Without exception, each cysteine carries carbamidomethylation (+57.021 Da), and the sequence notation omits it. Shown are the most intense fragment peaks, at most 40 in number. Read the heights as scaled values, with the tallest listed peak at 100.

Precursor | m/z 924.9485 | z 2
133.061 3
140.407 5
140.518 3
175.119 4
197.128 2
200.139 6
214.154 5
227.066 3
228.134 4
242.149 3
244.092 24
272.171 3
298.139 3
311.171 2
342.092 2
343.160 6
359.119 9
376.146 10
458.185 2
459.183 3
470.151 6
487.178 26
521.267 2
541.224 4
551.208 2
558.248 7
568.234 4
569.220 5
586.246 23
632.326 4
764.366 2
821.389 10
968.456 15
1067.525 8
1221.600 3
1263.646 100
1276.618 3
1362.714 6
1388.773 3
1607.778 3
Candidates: {"DQDQVPVVFGGWTSASR": "99%"}
Mods: none | Elemental formula: C81H121N23O27 | Calculated mass: 1847.8802 Da | Precursor error: +1.2 ppm | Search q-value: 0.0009 | Residues whose order the peaks leave open: D1-Q2, P6-V7, G11-W12, T13-S16
Annotated peaks:
133.061 3 ?
140.407 5 ?
140.518 3 ?
175.119 4 y1
197.128 2 internal-VP
200.139 6 internal-QV-CO
214.154 5 ?
227.066 3 b2-NH3
228.134 4 internal-QV
242.149 3 ?
244.092 24 b2
272.171 3 ?
298.139 3 ?
311.171 2 ?
342.092 2 b3-NH3
343.160 6 internal-DQV
359.119 9 b3
376.146 10 ?
458.185 2 ?
459.183 3 a4
470.151 6 b4-NH3
487.178 26 b4
521.267 2 y5
541.224 4 ?
551.208 2 ?
558.248 7 a5
568.234 4 b5-H2O
569.220 5 b5-NH3
586.246 23 b5
632.326 4 y12²⁺
764.366 2 y7
821.389 10 y8
968.456 15 y9
1067.525 8 y10
1221.600 3 ?
1263.646 100 y12
1276.618 3 ?
1362.714 6 y13
1388.773 3 ?
1607.778 3 ?

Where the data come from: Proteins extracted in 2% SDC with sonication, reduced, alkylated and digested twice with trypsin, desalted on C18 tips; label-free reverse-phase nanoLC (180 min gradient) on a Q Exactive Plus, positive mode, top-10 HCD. Experimental condition: organism: Synechococcus; treatment: cyanophage infection. Peptides were produced with trypsin as the protease. Precursor fragmentation: HCD.